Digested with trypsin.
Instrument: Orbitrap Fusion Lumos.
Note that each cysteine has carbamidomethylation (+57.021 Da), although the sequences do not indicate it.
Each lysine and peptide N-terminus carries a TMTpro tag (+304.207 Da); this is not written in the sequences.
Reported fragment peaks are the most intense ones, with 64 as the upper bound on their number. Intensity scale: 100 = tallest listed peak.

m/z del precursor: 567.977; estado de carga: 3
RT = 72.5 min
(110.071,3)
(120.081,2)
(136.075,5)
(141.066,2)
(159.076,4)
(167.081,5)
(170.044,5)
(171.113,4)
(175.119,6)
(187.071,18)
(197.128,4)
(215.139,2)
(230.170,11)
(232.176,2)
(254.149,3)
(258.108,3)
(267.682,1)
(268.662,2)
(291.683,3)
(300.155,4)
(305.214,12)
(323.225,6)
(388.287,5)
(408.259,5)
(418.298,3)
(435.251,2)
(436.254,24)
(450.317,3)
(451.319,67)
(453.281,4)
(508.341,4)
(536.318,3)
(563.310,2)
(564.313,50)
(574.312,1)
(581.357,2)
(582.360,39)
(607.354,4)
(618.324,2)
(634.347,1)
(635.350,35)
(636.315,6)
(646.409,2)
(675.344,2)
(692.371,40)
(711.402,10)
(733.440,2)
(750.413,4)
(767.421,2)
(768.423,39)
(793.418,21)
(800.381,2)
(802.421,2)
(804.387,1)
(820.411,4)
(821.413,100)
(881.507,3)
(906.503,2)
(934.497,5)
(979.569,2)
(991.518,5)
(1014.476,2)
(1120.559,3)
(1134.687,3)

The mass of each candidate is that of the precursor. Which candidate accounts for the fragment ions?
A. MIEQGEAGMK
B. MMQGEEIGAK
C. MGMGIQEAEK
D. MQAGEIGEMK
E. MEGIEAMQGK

Which one? D, MQAGEIGEMK. Count of matched b and y ions: 5 for A, 2 for B, 2 for C, 14 for D and 3 for E.

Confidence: confident, 99%
Interpreted peaks: 451.319 is y1, 582.360 is y2, 291.683 is y2²⁺, 711.402 is y3, 768.423 is y4, 881.507 is y5, 436.254 is b1, 564.313 is b2, 635.350 is b3, 692.371 is b4, 821.413 is b5, 934.497 is b6, 991.518 is b7, 1120.559 is b8, 750.413 is y4-H2O, 618.324 is b3-NH3, 675.344 is b4-NH3, 804.387 is b5-NH3, 408.259 is a1, 536.318 is a2, 607.354 is a3, 793.418 is a5, 906.503 is a6, 159.076 is int(GE-CO), 171.113 is int(IG), 187.071 is int(GE), 258.108 is int(AGE), 300.155 is int(GEI), 305.214 is intact tag